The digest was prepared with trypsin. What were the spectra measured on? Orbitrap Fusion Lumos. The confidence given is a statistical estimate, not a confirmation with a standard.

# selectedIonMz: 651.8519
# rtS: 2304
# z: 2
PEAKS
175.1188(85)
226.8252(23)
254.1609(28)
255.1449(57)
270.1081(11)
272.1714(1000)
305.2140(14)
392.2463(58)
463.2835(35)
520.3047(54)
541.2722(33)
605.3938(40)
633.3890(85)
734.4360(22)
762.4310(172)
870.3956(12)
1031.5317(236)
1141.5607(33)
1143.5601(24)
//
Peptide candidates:
#1 [TMTpro]-SAGIEPGDPR | 0.99
Modified residues: a TMTpro tag on the N-terminus
Error: -0.6 ppm
Intensity explained: 95%
Backbone bonds with an ion: 7 of 9
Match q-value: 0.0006
Peak annotations:
- 175.1188: y1
- 254.1609: y2-H2O
- 255.1449: y2-NH3
- 270.1081: int. PGD
- 272.1714: y2
- 305.2140: whole tag
- 392.2463: b1
- 463.2835: b2
- 520.3047: b3
- 541.2722: y5
- 605.3938: a4
- 633.3890: b4
- 734.4360: a5
- 762.4310: b5
- 1031.5317: b8